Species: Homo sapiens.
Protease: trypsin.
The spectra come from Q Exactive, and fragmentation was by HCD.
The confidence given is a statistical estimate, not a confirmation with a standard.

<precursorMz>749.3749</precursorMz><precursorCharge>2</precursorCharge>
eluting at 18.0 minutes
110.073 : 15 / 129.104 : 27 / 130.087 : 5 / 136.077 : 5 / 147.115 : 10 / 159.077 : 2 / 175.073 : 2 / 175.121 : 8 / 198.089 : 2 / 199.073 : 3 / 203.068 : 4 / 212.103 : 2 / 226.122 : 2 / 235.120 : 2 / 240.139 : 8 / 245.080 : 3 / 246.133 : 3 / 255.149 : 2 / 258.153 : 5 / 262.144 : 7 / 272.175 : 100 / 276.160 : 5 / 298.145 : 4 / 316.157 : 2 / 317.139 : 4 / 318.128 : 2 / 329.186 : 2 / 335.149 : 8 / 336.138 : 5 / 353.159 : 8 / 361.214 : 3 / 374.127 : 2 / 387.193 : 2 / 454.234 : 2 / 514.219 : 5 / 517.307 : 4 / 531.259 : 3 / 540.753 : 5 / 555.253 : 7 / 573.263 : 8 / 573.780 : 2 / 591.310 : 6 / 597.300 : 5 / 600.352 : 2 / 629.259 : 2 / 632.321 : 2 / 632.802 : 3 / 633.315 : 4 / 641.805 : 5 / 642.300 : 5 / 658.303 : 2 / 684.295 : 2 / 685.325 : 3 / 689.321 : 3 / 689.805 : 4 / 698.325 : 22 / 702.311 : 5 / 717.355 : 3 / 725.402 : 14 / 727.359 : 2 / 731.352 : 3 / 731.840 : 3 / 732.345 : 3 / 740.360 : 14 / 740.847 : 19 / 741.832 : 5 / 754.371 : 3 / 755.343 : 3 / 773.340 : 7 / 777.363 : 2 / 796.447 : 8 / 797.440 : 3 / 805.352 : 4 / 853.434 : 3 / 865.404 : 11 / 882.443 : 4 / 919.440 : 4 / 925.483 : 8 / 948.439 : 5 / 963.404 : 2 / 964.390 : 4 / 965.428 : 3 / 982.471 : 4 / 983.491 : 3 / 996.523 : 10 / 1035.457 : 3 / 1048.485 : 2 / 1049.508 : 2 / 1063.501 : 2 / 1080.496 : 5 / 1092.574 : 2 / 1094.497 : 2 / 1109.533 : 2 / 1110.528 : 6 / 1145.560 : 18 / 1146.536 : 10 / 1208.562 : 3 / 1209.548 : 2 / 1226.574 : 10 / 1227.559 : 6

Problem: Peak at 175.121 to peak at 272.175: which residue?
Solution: The gap comes to 97.054. The residue that fits is proline (P), residue mass 97.053.

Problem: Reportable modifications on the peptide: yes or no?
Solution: No reportable modification.

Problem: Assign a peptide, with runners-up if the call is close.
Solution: EDEKAEAPLAGDPR
Match probability: 0.99

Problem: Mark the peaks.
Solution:
175.121 → y_1+
245.080 → b_2+
255.149 → y_2-NH3+
272.175 → y_2+
298.145 → internal-EAP
329.186 → internal-EKA
374.127 → b_3+
454.234 → internal-PLAGD
555.253 → b_5-H2O+
573.263 → b_5+
684.295 → b_6-H2O+
725.402 → y_7+
740.360 → p-H2O++
773.340 → b_7+
796.447 → y_8+
925.483 → y_9+
996.523 → y_10+
1208.562 → b_12-H2O+
1209.548 → b_12-NH3+
1226.574 → b_12+

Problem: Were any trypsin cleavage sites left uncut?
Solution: 1, after K4.